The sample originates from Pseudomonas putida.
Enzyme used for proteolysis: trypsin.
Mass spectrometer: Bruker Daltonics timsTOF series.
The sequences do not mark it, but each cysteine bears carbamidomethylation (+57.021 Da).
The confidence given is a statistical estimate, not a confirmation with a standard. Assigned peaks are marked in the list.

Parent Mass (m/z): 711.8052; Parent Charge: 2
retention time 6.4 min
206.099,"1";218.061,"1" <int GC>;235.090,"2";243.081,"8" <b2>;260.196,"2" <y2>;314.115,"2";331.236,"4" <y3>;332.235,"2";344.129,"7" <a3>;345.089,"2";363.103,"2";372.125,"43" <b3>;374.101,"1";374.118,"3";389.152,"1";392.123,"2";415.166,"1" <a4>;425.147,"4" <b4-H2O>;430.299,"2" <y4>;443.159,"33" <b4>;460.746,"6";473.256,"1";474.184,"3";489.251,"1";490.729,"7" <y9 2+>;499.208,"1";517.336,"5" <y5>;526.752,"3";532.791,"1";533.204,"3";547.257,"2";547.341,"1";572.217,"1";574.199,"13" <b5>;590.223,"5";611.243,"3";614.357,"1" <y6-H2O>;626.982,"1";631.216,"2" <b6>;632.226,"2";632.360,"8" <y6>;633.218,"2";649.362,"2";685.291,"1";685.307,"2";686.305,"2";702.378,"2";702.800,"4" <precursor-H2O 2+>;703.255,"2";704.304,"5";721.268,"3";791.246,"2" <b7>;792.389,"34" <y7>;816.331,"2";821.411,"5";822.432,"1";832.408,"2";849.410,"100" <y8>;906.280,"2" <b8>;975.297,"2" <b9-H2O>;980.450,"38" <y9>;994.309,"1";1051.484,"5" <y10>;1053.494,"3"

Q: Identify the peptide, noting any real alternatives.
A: (pyro)-QMEAMGCDSVAIK
Certainty: secure, 99%

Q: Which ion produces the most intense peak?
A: What appears at m/z 849.410 is y8, namely the last 8 residues (GCDSVAIK), charge 1+.